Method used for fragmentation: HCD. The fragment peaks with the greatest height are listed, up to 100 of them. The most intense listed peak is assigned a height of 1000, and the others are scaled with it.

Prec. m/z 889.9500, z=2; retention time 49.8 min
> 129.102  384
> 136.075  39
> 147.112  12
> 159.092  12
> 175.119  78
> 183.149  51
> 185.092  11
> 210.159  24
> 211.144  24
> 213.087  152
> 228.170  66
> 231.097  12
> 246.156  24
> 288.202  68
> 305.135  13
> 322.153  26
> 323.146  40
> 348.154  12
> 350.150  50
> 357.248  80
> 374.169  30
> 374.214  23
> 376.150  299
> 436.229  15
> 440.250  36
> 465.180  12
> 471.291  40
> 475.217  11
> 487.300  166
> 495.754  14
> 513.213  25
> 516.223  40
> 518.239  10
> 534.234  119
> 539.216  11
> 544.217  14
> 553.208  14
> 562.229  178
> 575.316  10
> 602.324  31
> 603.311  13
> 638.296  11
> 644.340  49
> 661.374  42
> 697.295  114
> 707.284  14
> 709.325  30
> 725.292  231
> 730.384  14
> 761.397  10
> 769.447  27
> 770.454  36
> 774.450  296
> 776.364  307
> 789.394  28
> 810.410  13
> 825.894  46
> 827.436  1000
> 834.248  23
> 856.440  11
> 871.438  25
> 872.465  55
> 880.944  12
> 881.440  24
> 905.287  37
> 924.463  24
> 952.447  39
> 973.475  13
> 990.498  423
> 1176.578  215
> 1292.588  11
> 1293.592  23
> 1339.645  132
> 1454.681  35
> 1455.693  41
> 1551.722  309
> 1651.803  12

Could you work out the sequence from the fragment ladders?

Precursor at m/z 889.9500 and 2+, hence neutral mass 1777.885 Da.

y ions: C-terminus first, starting mass water plus a proton (19.018):
y1 175.119: +156.101 = R
y2 246.156: +71.037 = A
y3 374.214: +128.058 = Q
y4 487.300: +113.086 = L/I
y5 602.324: +115.024 = D
y6 730.384: +128.060 = Q
y7 827.436: +97.052 = P
y8 990.498: +163.062 = Y
y9 1176.578: +186.080 = W
y10 1339.645: +163.067 = Y
y11 1454.681: +115.036 = D
y12 1551.722: +97.041 = P
From the last y ion to the whole peptide (MH+): 227.17 = a gap (could be K + V, in either order)

b ladder, starting at 1.007 for a proton, read from the N-terminus:
b2 228.170: +227.163 = a gap (could be K + V, in either order)
b4 440.250: +212.080 = a gap (could be D + P, in either order)
b5 603.311: +163.061 = Y
b6 789.394: +186.083 = W
b7 952.447: +163.053 = Y
b ion 1292.588: +340.141 = a stretch that the mass alone does not identify

The steps fix <227.163>PDYWYPQDLQAR, where a mass stands for residues that they leave open. L stands for leucine or isoleucine, which have the same mass.

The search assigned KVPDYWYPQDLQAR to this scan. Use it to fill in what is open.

KV accounts for the 227.163 gap (calc. 227.163).
The whole peptide comes to 1777.879 Da, against 1777.885 measured.

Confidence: 99%
Annotation:
175.119  y(1)
246.156  y(2)
374.214  y(3)
487.300  y(4)
602.324  y(5)
730.384  y(6)
827.436  y(7)
990.498  y(8)
495.754  y(8)++
1176.578  y(9)
1339.645  y(10)
1454.681  y(11)
1551.722  y(12)
776.364  y(12)++
825.894  y(13)++
228.170  b(2)
440.250  b(4)
603.311  b(5)
789.394  b(6)
952.447  b(7)
1292.588  b(10)
810.410  y(7)-NH3
973.475  y(8)-NH3
210.159  b(2)-H2O
211.144  b(2)-NH3
575.316  a(5)
761.397  a(6)
924.463  a(7)
880.944  p-H2O++
881.440  p-NH3++
185.092  internal PD-CO
213.087  internal PD
322.153  internal YW-CO
350.150  internal YW
376.150  internal PDY
465.180  internal DYW
475.217  internal VPDY
513.213  internal YWY
562.229  internal PDYW
725.292  internal PDYWY
136.075  imm(Y)
159.092  imm(W)
1455.693  y(11) iso1